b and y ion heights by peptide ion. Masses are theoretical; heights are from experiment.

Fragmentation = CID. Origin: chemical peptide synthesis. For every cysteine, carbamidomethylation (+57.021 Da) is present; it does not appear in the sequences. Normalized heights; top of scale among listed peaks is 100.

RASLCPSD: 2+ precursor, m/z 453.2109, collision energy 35
134.045/1 y(1)
221.077/1 y(2)
228.146/1 b(2)
294.650/1 b(5)++
315.178/1 b(3)
318.130/81 y(3)
343.176/2 b(6)++
386.692/35 b(7)++
428.262/9 b(4)
478.160/6 y(4)
588.292/100 b(5)
591.244/1 y(5)
678.276/1 y(6)
685.345/1 b(6)
749.313/1 y(7)
772.377/9 b(7)

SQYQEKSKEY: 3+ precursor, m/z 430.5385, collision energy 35
182.081/1 y(1)
216.098/9 b(2)
311.124/1 y(2)
327.676/1 y(5)++
379.161/1 b(3)
382.682/1 b(6)++
392.198/1 y(6)++
426.198/1 b(7)++
439.219/1 y(3)
456.227/2 y(7)++
490.246/1 b(8)++
526.251/1 y(4)
537.759/100 y(8)++
554.767/1 b(9)++
601.788/3 y(9)++
636.262/1 b(5)
654.346/1 y(5)
764.357/1 b(6)
783.388/1 y(6)
851.389/1 b(7)
911.447/1 y(7)

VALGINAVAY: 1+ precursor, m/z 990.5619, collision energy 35
284.197/1 b(3)
341.218/2 b(4)
352.187/1 y(3)
423.224/1 y(4)
454.302/8 b(5)
537.267/8 y(5)
568.345/18 b(6)
639.382/44 b(7)
650.351/5 y(6)
707.372/4 y(7)
738.451/100 b(8)
809.488/96 b(9)
820.456/19 y(8)
891.493/1 y(9)

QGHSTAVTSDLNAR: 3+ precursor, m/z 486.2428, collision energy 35
162.077/1 b(3)++
175.119/4 y(1)
186.087/1 b(2)
237.145/2 y(4)++
246.156/8 y(2)
256.117/1 b(5)++
291.635/3 b(6)++
294.659/2 y(5)++
323.146/3 b(3)
338.175/30 y(6)++
341.169/32 b(7)++
360.199/41 y(3)
388.698/100 y(7)++
391.693/59 b(8)++
410.178/2 b(4)
435.209/30 b(9)++
438.233/15 y(8)++
473.283/55 y(4)
492.723/27 b(10)++
511.226/2 b(5)
524.275/1 y(10)++
549.265/24 b(11)++
582.263/22 b(6)
588.310/60 y(5)
606.286/11 b(12)++
636.321/4 y(12)++
641.805/13 b(13)++
675.342/69 y(6)
681.331/69 b(7)
776.390/43 y(7)
782.379/16 b(8)
869.411/1 b(9)
875.458/2 y(8)
946.495/1 y(9)
984.438/2 b(10)
1097.522/1 b(11)

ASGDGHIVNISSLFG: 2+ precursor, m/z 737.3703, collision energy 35
223.108/6 y(2)
331.125/1 b(4)
336.192/3 y(3)
369.182/1 b(8)++
388.146/1 b(5)
423.224/3 y(4)
426.204/1 b(9)++
482.746/1 b(10)++
510.256/12 y(5)
525.205/1 b(6)
526.262/3 b(11)++
569.778/13 b(12)++
572.311/1 y(11)++
623.340/3 y(6)
626.320/49 b(13)++
629.825/1 y(12)++
638.289/5 b(7)
658.336/1 y(13)++
699.854/100 b(14)++
701.852/1 y(14)++
836.451/2 y(8)
851.401/5 b(9)
949.535/1 y(9)
964.485/39 b(10)
1051.517/12 b(11)
1086.594/1 y(10)
1138.549/10 b(12)
1143.616/1 y(11)
1251.633/30 b(13)
1258.643/1 y(12)
1315.664/1 y(13)

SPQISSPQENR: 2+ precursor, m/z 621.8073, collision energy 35
175.119/1 y(1)
185.092/1 b(2)
289.162/4 y(2)
313.151/9 b(3)
322.162/3 y(5)++
365.678/3 y(6)++
409.194/4 y(7)++
418.204/3 y(3)
426.235/29 b(4)
513.267/17 b(5)
529.765/10 y(9)++
546.263/1 y(4)
578.291/12 y(10)++
600.299/4 b(6)
643.316/38 y(5)
697.352/1 b(7)
730.348/42 y(6)
817.380/100 y(7)
825.410/2 b(8)
930.464/28 y(8)
954.453/3 b(9)
1058.522/8 y(9)
1068.496/2 b(10)
1155.575/1 y(10)

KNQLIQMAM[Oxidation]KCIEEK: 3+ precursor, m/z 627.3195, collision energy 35
186.106/1 b(3)++
203.103/1 y(3)++
243.145/5 b(2)
276.155/13 y(2)
299.190/1 b(5)++
363.219/1 b(6)++
371.204/3 b(3)
405.198/3 y(3)
428.739/2 b(7)++
464.258/2 b(8)++
477.225/4 y(7)++
484.288/6 b(4)
512.744/6 y(8)++
518.282/4 y(4)
578.264/7 y(9)++
597.372/17 b(5)
601.823/7 b(10)++
642.293/4 y(10)++
678.313/10 y(5)
681.838/4 b(11)++
698.835/8 y(11)++
725.430/11 b(6)
738.380/7 b(12)++
755.377/13 y(12)++
802.901/29 b(13)++
806.408/8 y(6)
819.407/21 y(13)++
856.471/5 b(7)
876.428/100 y(14)++
927.508/5 b(8)
953.443/6 y(7)
1024.480/5 y(8)
1074.543/3 b(9)
1155.521/3 y(9)
1202.638/1 b(10)
1283.579/2 y(10)
1362.669/1 b(11)
1396.663/1 y(11)
1475.753/1 b(12)

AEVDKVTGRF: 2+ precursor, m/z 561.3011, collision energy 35
166.086/1 y(1)
201.087/26 b(2)
272.142/1 b(5)++
300.155/9 b(3)
322.187/1 y(2)
354.214/22 y(6)++
372.200/1 b(7)++
379.209/25 y(3)
411.727/18 y(7)++
415.182/17 b(4)
461.261/100 y(8)++
478.762/45 b(9)++
480.257/90 y(4)
525.783/14 y(9)++
543.277/23 b(5)
579.325/91 y(5)
642.346/30 b(6)
707.420/50 y(6)
743.393/9 b(7)
800.415/1 b(8)
822.447/42 y(7)
921.515/18 y(8)
1050.558/1 y(9)

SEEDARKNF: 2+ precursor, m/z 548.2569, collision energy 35
166.086/1 y(1)
217.082/36 b(2)
280.129/11 y(2)
282.666/1 y(4)++
318.185/13 y(5)++
346.124/7 b(3)
375.698/11 y(6)++
408.224/18 y(3)
408.696/18 b(7)++
440.220/88 y(7)++
461.151/11 b(4)
465.717/100 b(8)++
504.741/14 y(8)++
532.189/2 b(5)
564.325/9 y(4)
635.362/40 y(5)
688.290/11 b(6)
750.389/39 y(6)
816.385/42 b(7)
879.432/46 y(7)
930.428/3 b(8)
1008.474/1 y(8)